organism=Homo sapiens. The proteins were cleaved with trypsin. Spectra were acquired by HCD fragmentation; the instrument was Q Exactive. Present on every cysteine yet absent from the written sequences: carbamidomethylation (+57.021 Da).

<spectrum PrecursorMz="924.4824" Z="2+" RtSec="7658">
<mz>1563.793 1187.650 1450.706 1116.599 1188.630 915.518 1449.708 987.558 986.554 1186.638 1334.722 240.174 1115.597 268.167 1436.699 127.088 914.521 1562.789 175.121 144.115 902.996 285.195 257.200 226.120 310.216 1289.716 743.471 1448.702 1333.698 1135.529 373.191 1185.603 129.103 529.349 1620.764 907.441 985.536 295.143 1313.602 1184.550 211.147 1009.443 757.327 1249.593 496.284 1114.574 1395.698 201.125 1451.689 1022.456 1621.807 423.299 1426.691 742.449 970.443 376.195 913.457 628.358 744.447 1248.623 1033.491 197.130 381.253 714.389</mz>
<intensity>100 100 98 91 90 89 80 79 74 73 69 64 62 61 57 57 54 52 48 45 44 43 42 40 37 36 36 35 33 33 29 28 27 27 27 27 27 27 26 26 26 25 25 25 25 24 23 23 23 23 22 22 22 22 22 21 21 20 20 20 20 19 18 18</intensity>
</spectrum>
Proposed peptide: QVPQFILDDFIQNDR, probability 0.85; else other, probability 0.15
Elemental formula: C83H126N22O26 | Monoisotopic mass: 1846.9214 Da | Mass error: +15.6 ppm | Matched intensity: 8% | Backbone bonds with an ion: 6 of 14 | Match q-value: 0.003 | Source protein: ATP-dependent RNA helicase A (DHX9, Q08211) | Organism: Homo sapiens | Measured neutral mass: 1846.950 Da | Peptide ends: one end was not made by the enzyme | Residues the ladder does not order: Q1-Q4, D9-D14
Fragment matches:
175.12 → y1
1135.53 → y9
1185.60 → b10-H2O
907.44 → y7
1395.70 → y11
1022.46 → y8
1248.62 → y10